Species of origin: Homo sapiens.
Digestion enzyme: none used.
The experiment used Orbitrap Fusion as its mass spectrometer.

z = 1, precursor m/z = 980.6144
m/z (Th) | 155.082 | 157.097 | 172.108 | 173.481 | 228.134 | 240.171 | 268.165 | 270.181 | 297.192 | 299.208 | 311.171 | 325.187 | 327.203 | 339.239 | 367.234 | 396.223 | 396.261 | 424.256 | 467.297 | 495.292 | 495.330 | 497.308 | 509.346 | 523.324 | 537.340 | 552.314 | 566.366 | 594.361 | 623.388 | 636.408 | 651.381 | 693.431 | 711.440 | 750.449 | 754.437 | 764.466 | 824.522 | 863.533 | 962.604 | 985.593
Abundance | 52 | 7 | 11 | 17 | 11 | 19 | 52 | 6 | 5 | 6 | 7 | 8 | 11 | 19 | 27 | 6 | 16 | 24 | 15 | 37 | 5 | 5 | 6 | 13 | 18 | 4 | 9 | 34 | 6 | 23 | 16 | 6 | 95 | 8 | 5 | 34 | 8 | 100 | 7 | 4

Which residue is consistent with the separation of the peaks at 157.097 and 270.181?
The observed gap, 113.084, agrees with the residue mass of leucine or isoleucine (L/I), 113.084.

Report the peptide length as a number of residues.
Peptide length = 11 residues.

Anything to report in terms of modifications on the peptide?
No modification to report.

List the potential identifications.
GVIPGIVGAVV, probability 99%

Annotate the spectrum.
711.440 (y8); 824.522 (y9); 157.097 (b2); 270.181 (b3); 367.234 (b4); 424.256 (b5); 537.340 (b6); 636.408 (b7); 693.431 (b8); 764.466 (b9); 863.533 (b10); 327.203 (y4-H2O); 339.239 (a4); 396.261 (a5); 509.346 (a6); 962.604 (prec-H2O); 155.082 (internal-PG); 228.134 (internal-VGA); 268.165 (internal-IPG); 495.292 (internal-PGIVGA)